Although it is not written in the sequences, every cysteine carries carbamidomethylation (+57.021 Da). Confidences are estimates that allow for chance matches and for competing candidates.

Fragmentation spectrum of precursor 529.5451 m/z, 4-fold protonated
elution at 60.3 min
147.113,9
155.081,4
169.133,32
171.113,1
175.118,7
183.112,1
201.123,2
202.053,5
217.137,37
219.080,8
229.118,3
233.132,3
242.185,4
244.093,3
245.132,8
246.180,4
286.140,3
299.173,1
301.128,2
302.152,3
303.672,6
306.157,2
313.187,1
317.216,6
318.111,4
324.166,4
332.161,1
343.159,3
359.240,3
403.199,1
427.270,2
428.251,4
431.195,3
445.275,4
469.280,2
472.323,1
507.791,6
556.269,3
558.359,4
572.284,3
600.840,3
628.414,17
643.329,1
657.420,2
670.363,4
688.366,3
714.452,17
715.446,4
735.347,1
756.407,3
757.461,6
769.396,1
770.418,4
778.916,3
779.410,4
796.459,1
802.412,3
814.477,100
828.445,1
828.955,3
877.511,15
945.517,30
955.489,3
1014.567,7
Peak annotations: y1 147.113, b2-CH4SO 155.081, b2 219.080, y2 246.180, internal QAV 299.173, internal SVH-H2O 306.157, internal IQA 313.187, y3 317.216, internal SVH 324.166, b3 332.161, internal VEN 343.159, y4-NH3 428.251, y4 445.275, y9^2 507.791, y5 558.359, y11^2 600.840, y6 657.420, b6-H2O 670.363, b6 688.366, y7 714.452, y14^2 778.916, b14^2 779.410, b7 802.412, y15^2 828.445, y8 877.511, y9 1014.567
Interpretation: AM(ox)LKVENLSVHYGVIQAVK [99%]
Chemical formula: C95H159N25O27S; Share of listed intensity explained: 28%; Cleavages seen: 16 of 18; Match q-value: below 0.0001; Protein match: Branched chain amino acid ABC transporter, ATP-binding protein (livF, Q8DSU4); Protein positions: 2-20; Taxon: Streptococcus mutans; Observed mass: 2114.151 Da

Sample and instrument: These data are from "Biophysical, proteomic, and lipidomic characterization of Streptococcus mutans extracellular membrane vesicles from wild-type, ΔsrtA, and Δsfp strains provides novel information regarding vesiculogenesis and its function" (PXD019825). The sample is from Streptococcus mutans serotype C. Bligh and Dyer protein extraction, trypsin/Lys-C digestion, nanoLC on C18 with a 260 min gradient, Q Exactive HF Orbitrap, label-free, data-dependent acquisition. Experimental condition: material: cytoplasmic membrane; medium: Terleckyj defined medium; genotype: wild type. Protease for the digest: trypsin. The mass spectrometer was Q Exactive HF.